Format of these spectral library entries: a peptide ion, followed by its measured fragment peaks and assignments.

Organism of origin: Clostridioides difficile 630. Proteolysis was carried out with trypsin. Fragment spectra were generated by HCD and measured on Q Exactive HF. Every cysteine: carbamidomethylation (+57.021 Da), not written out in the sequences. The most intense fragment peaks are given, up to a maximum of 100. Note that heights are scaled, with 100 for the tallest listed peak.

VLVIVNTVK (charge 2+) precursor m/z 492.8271
120.081 24
129.103 17 y1-H2O
130.086 6 y1-NH3
130.934 2
136.076 21
141.102 2
143.118 3
147.113 16 y1
163.113 3
167.111 3
173.092 3
175.119 15
185.165 100 a2
199.181 6
213.160 70 b2
215.139 3
216.099 4 internal NT
272.176 3
277.198 3
297.155 5 internal VNT-H2O
305.979 5
312.228 10 b3
315.166 6 internal VNT
318.144 6
347.228 12 y3
410.240 3
461.273 13 y4
509.311 11
510.305 3
527.323 4
537.039 3
560.342 33 y5
608.374 3
673.424 40 y6
688.355 4
745.447 4
772.492 62 y7
869.040 3
Confidence in the match: 99%